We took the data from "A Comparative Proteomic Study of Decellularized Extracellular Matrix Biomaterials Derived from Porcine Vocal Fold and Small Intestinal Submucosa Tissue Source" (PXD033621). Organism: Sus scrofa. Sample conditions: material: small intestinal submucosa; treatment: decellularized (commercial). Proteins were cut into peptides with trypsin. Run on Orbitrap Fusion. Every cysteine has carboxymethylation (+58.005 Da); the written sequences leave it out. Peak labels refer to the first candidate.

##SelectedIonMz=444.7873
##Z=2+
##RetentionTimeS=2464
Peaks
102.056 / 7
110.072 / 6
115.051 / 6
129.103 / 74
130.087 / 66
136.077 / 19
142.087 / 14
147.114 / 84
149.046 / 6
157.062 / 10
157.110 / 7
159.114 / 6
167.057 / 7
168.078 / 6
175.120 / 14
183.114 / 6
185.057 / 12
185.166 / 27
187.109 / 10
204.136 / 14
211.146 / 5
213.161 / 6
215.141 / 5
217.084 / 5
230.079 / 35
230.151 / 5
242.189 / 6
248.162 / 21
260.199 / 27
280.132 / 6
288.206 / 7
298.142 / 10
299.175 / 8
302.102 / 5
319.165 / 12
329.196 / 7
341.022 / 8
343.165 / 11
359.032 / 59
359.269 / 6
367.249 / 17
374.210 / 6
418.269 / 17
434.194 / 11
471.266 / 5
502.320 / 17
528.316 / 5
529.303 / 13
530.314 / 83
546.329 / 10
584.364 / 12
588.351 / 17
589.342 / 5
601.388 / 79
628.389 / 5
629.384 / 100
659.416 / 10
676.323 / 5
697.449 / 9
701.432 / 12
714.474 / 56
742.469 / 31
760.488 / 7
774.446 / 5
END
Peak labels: 147.114 = y1 +K; 260.199 = y2 +L; 359.269 = y3 +V; 367.249 = b3 +RPL; 530.314 = b4 +Y; 629.384 = b5 +V; 742.469 = b6 +L; 129.103 = y1-H2O; 130.087 = y1-NH3; 242.189 = y2-H2O; 502.320 = a4; 601.388 = a5; 714.474 = a6; 374.210 = PLY internal; 136.077 = Imm-Y
Top hit: RPLYVLK (fairly high)
Modified residues: none; Residues the ladder does not order: R1-L3